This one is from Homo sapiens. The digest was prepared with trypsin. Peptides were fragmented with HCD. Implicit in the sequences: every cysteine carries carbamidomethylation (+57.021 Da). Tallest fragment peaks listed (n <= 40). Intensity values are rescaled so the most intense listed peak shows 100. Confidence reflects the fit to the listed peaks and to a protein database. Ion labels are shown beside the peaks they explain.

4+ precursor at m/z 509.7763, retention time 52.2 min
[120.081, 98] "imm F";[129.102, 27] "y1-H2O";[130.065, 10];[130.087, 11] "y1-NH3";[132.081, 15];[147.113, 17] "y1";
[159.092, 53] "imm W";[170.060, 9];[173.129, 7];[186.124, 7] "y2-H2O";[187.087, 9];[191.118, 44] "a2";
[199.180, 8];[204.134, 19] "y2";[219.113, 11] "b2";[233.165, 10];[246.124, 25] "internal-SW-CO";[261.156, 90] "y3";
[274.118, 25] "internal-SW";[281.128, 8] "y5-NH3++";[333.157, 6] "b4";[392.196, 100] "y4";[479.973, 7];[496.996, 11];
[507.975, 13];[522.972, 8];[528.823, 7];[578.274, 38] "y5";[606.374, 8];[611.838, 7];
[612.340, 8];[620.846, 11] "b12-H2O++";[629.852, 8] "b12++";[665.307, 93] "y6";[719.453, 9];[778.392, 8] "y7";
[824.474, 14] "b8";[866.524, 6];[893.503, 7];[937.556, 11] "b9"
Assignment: AFGGHKLLIFSSISWMGGK [99%]
Bond coverage: 11 of 18
From protein: Cell cycle control protein 50B (TMEM30B, Q3MIR4)
Protein positions: 295-313